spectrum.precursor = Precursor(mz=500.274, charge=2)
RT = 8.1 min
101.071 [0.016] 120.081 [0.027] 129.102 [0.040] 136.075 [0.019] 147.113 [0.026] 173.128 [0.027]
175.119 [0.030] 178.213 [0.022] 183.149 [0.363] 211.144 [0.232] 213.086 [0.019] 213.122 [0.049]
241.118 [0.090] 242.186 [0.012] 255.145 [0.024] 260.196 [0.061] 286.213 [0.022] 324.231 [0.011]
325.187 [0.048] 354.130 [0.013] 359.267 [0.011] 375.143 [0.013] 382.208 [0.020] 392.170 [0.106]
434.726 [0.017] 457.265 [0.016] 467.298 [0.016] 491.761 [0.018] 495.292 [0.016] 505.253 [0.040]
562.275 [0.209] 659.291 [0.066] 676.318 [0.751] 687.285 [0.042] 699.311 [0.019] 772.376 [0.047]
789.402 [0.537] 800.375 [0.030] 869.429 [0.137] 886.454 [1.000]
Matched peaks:
886.454 → y8
676.318 → y6
789.402 → y7
183.149 → a2
211.144 → b2
562.275 → y5
869.429 → y8-NH3
392.170 → y3
659.291 → y6-NH3
325.187 → internal PLN
772.376 → y7-NH3
505.253 → y4
175.119 → y1
382.208 → internal PLNG
491.761 → precursor-NH3++
467.298 → a5
495.292 → b5
375.143 → y3-NH3
324.231 → b3
Candidates:
1. IPLNGLGC[Carbamidomethyl]R [99%]
Mods: carbamidomethylation on C8
Calculated mass: 998.5331 Da
Cleavages seen: 7 of 8
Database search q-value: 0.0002
Observed mass: 998.533 Da

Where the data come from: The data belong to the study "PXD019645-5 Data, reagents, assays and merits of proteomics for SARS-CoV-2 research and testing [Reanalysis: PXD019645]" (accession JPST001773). Proteolysis: trypsin. Acquisition was done on Orbitrap Fusion Lumos.